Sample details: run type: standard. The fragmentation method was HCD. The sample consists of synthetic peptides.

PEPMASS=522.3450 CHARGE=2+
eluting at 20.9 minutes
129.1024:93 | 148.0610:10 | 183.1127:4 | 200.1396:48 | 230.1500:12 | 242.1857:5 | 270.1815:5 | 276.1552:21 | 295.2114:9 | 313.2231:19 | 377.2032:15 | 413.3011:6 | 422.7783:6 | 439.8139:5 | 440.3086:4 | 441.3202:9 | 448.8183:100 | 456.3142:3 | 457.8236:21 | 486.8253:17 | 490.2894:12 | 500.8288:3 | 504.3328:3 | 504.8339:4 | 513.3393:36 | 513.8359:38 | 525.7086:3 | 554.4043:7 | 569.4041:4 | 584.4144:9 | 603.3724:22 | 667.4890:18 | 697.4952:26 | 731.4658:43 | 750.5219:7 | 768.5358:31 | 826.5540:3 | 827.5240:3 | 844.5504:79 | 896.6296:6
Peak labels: y1 +E 148.0610; y2 +K 276.1552; y3 +T 377.2032; y4 +L 490.2894; y5 +L 603.3724; y6 +K 731.4658; y7 +I 844.5504; y7(2+) 422.7783; y8(2+) +K 486.8253; b2 +AK 200.1396; b3 +I 313.2231; b4 +K 441.3202; b5 +L 554.4043; b6 +L 667.4890; b7 +T 768.5358; b8 +K 896.6296; b8(2+) 448.8183; y7-NH3 827.5240; b2-NH3 183.1127; b3-H2O 295.2114; b7-H2O 750.5219; b8-H2O(2+) 439.8139; b8-NH3(2+) 440.3086; p-H2O(2+) 513.3393; p-NH3(2+) 513.8359; int. TK 230.1500; int. KI 242.1857
Assignment: AKIKLLTKE [very strong]
PTMs: none | Precursor mass error: +0.4 ppm | Matched intensity: 76% | Stretches of unproven order: none